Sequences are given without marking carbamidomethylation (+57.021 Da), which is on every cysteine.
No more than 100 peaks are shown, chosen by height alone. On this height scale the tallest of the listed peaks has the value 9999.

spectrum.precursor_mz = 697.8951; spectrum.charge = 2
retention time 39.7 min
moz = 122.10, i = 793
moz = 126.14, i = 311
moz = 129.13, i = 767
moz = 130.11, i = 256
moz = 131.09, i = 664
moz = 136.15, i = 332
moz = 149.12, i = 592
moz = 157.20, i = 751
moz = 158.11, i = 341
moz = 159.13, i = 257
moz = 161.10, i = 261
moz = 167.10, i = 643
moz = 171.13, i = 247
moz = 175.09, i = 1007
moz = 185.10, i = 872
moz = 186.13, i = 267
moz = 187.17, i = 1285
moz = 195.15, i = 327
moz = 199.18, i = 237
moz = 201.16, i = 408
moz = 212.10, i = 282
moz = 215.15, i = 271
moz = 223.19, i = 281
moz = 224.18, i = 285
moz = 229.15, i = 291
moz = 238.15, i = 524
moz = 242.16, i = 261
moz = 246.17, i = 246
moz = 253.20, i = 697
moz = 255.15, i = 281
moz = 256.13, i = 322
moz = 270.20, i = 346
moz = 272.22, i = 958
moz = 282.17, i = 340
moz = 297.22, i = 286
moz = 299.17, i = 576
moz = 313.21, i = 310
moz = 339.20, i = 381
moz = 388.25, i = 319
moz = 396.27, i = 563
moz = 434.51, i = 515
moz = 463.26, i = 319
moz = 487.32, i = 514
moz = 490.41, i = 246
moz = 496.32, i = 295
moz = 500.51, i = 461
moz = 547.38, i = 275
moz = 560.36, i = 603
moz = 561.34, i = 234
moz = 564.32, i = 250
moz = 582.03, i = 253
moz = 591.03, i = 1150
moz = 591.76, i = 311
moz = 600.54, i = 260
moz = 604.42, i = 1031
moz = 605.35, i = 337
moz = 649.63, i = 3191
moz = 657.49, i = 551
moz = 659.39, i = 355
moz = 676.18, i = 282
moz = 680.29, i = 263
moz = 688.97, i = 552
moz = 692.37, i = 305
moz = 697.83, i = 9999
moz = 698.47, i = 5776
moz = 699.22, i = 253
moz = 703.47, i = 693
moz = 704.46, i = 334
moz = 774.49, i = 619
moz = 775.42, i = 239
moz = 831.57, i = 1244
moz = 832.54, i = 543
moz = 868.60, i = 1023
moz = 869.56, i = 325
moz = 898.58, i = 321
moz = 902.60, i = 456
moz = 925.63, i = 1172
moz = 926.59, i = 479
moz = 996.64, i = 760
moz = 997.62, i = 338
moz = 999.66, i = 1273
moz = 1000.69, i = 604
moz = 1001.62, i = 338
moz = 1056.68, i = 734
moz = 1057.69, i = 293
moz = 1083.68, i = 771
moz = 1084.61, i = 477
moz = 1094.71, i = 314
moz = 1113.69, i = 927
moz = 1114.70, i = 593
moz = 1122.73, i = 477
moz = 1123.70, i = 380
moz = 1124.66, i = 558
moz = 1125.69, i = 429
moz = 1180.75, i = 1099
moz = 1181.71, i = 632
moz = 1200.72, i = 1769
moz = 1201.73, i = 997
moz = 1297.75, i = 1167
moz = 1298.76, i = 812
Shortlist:
- TIPSAGPNGIVVNR (prob. 99%)
Modifications: none
Formula: C60H103N19O19
Share of listed intensity explained: 21%
Cleavages seen: 10 of 13
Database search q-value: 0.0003
Protein: RNA-editing substrate-binding complex 5 protein domain-containing protein (Tb10.389.1910, Q389F5)
Stretches of unproven order: T1-I2, P7-N8, V12-N13
Assigned peaks: 157.20 y1-H2O | 175.09 y1 | 187.17 a2 | 215.15 b2 | 272.22 y2-NH3 | 388.25 y3 | 487.32 y4 | 582.03 y12-H2O^2+ | 591.03 y12^2+ | 600.54 y5 | 657.49 y6 | 688.97 precursor-H2O^2+ | 868.60 y8 | 869.56 y8 13C | 925.63 y9 | 926.59 y9 13C | 996.64 y10 | 997.62 y10 13C | 1083.68 y11 | 1084.61 y11 13C | 1180.75 y12 | 1181.71 y12 13C

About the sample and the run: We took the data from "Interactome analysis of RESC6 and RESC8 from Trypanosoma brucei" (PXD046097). The sample derives from Trypanosoma brucei. Sample details: strain: procyclic form 29-13; material: mitochondrial extract; extract: streptavidin pulldown of biotinylated proteins; genotype: RESC8-TurboID, RESC14 RNAi. For digestion, trypsin was used. The instrument was Orbitrap Fusion Lumos, and the fragmentation method was HCD. MS2 resolution: low (0.5 m/z tolerance).